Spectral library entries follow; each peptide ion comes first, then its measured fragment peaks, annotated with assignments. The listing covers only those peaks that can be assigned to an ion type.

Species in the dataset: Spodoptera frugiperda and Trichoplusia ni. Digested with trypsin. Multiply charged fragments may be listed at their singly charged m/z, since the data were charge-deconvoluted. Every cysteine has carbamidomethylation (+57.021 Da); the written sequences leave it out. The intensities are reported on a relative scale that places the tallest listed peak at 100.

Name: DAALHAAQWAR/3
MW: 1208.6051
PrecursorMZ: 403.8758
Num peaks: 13
157.108 9 y1-H2O
158.092 18 y1-NH3
159.077 79 a2
159.091 11 imm(W)
175.119 94 y1
187.071 23 b2
246.155 13 y2
322.189 27 int. ALH
432.237 24 y3
631.323 31 y5
685.346 9 y6-NH3
702.371 100 y6
839.427 71 y7
Certainty: 99%

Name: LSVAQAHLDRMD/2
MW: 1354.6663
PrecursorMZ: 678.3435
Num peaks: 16
173.128 7 a2
201.123 25 b2
258.146 7 int. SVA
282.181 23 b3-H2O
421.186 15 y3
528.749 28 y9 2+
536.212 13 y4
649.298 27 y5
786.356 61 y6
857.395 80 y7
985.453 45 y8
1056.490 46 y9
1091.606 6 b10
1155.556 26 y10
1242.592 26 y11
1355.678 100 precursor
Certainty: 99%

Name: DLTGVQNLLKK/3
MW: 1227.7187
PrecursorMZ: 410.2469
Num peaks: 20
129.103 36 y1-H2O
130.086 5 y1-NH3
131.081 4 int. TG-CO
147.113 13 y1
159.076 10 int. TG
201.123 100 a2
229.119 11 b2
242.185 3 int. LK
243.109 3 int. QN
275.208 14 y2
285.158 3 int. GVQ
356.195 3 int. QNL
363.729 4 y6-NH3 2+
388.294 8 y3
469.276 3 int. QNLL
500.811 9 y9 2+
615.419 9 y5
726.451 18 y6-NH3
743.477 26 y6
899.571 21 y8
Certainty: 99%

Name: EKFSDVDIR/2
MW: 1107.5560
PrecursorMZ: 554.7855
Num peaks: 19
120.081 5 imm(F)
175.120 9 y1
240.134 37 b2-H2O
258.145 4 b2
271.175 2 y2-NH3
288.203 70 y2
387.202 8 b3-H2O
403.233 4 y3
405.215 8 b3
490.267 5 y8 2+
502.300 12 y4
589.268 2 b5-H2O
617.329 10 y5
704.361 47 y6
803.357 5 b7-H2O
821.369 4 b7
833.423 1 y7-H2O
834.414 1 y7-NH3
851.427 100 y7
Certainty: 99%